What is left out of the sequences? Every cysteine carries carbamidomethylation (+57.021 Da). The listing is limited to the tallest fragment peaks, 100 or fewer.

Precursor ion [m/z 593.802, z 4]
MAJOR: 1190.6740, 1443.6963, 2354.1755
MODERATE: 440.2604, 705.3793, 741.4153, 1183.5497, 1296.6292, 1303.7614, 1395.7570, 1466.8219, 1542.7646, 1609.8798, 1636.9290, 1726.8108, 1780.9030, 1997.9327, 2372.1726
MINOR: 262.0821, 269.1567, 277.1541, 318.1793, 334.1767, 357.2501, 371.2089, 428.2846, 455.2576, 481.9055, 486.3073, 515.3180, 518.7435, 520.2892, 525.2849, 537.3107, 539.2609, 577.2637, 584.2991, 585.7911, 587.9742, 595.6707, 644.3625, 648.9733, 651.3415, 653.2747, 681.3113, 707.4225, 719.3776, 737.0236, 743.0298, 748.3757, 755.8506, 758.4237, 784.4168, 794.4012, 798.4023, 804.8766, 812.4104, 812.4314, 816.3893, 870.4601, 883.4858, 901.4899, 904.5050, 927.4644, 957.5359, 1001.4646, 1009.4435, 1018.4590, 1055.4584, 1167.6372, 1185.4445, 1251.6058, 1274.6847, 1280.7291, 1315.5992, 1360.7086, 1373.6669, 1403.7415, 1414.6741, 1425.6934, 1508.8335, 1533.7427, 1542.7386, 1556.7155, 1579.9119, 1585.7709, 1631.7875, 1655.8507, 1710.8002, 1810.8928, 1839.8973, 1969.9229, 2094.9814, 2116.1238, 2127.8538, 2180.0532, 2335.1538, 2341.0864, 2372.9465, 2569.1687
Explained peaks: no assignments
Peptide matches: no confident match
Precursor neutral mass: 2371.179 Da

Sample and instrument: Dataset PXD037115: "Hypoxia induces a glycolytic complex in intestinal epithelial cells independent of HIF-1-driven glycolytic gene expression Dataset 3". Taxonomy: Homo sapiens. Conditions of this sample: strain: Caco-2; material: cells. The digest was prepared with trypsin. Tandem mass spectra were obtained on Q Exactive. The peak lists were processed by MaxQuant, which moves fragments of known charge to their 1+ m/z.